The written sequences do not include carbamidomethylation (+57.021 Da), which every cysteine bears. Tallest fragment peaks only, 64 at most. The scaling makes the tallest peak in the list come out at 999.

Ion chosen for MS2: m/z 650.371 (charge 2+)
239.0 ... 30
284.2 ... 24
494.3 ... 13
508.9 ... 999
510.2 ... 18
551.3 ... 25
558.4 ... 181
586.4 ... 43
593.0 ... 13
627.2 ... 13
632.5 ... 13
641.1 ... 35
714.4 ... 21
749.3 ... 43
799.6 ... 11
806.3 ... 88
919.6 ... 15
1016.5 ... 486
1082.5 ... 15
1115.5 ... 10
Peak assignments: {"284.2": "b(3)", "494.3": "b(5)", "508.9": "y(10)^2", "551.3": "b(6)", "558.4": "y(11)^2", "586.4": "y(6)", "714.4": "b(7)", "749.3": "y(7)", "806.3": "y(8)", "1016.5": "y(10)", "1082.5": "b(11)"}
Plausible peptides:
- AIVPIGYPAAEAK (very strong, 99%)
Modified residues: none; Molecular formula: C61H98N14O17; Bond coverage: 6 of 12; Protein's organism: Acetobacterium wieringae; Observed mass: 1298.727 Da; Specificity: one end was not made by the enzyme

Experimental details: The study covers Acetobacterium wieringae and Anaerotignum neopropionicum DSM 3847. Sample details: strain: Acetobacterium wieringae strain JM + Anaerotignum neopropionicum DSM 3847; material: cell pellet; treatment: carbon monoxide with 20 mM acetate; medium: basal medium with 1 mM formate, 0.1 g/L yeast extract, 20 mM acetate, CO/N2/CO2 (50:30:20) headspace; time: day 15; extract: SDS lysate, in-gel trypsin digest; fraction: gel slice 3. The digesting enzyme was trypsin. Mass spectrometer: LTQ Orbitrap. Fragmentation method: CID. Low-resolution MS/MS; allow 0.5 m/z on fragment masses.